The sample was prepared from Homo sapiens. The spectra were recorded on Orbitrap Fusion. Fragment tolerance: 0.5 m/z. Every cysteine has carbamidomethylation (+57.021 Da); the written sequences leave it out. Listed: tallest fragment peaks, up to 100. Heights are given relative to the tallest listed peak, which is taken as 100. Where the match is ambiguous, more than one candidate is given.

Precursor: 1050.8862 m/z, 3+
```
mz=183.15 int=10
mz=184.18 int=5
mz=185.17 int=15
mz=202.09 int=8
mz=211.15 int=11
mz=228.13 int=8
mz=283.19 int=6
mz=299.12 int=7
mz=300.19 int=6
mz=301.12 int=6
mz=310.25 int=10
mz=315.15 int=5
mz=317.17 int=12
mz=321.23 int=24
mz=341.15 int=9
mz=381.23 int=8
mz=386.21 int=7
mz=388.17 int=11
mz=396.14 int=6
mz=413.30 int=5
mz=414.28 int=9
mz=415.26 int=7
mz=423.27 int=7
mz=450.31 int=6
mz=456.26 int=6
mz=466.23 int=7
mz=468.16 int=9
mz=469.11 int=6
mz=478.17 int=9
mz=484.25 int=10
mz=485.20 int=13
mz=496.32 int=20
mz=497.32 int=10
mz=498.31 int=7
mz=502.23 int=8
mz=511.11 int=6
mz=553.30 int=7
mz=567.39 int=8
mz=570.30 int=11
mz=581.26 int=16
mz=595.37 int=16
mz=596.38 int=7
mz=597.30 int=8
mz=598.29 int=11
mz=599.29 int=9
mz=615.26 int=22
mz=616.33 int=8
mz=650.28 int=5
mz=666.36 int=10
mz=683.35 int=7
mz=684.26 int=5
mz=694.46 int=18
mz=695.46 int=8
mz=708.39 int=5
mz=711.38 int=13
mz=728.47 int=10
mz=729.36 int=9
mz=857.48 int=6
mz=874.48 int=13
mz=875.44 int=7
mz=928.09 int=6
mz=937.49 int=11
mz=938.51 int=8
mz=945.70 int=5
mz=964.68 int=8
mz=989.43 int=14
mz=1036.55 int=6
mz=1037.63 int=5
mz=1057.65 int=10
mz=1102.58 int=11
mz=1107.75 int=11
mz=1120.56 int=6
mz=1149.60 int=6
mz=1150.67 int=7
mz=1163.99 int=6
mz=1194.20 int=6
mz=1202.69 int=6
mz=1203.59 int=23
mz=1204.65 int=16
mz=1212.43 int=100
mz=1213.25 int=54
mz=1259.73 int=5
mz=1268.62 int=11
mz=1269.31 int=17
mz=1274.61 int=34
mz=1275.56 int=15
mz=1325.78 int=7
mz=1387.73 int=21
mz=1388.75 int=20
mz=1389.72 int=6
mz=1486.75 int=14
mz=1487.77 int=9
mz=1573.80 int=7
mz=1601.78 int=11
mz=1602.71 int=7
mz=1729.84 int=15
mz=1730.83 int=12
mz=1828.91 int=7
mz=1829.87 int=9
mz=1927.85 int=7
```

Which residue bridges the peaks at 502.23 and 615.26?
That is a gap of 113.03, so it matches leucine or isoleucine (L/I) (residue mass 113.08).

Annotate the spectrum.
m/z 185.17: y1
m/z 202.09: b2
m/z 299.12: b3-18
m/z 317.17: b3
m/z 321.23: y2
m/z 388.17: b4
m/z 484.25: b5-18
m/z 485.20: b5-17
m/z 502.23: b5
m/z 581.26: y4-18
m/z 597.30: b6-18
m/z 598.29: b6-17
m/z 599.29: y4
m/z 615.26: b6
m/z 616.33: b6+i
m/z 694.46: y11^2
m/z 711.38: b14^2 or b7-17
m/z 728.47: b7 or y5-18
m/z 874.48: y6
m/z 875.44: y6+i
m/z 964.68: y16^2
m/z 989.43: y7
m/z 1057.65: y18^2
m/z 1102.58: y8
m/z 1194.20: b23-18^2
m/z 1203.59: y9
m/z 1204.65: y9+i
m/z 1212.43: y21^2
m/z 1259.73: y22-18^2
m/z 1268.62: y22^2
m/z 1274.61: y10
m/z 1275.56: y10+i
m/z 1387.73: y11
m/z 1388.75: y11+i
m/z 1486.75: y12
m/z 1487.77: y12+i
m/z 1601.78: y13
m/z 1602.71: y13+i
m/z 1729.84: y14
m/z 1730.83: y14+i
m/z 1828.91: y15
m/z 1829.87: y15+i

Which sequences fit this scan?
NSDANLLPLVADVVQDVLATLDQFYDK(+8.01)R(+10.01)
Probability correct: 0.99

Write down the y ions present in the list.
y1, y2, y4, y6, y7, y8, y9, y10, y11, y12, y13, y14, y15, y16, y18, y21 and y22.

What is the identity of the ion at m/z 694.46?
mz=694.46; ion=y11^2; description=the last 11 residues (LATLDQFYDKR), charge 2+

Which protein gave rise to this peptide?
TELO2-interacting protein 1 homolog (TTI1, O43156), residues 725 to 752.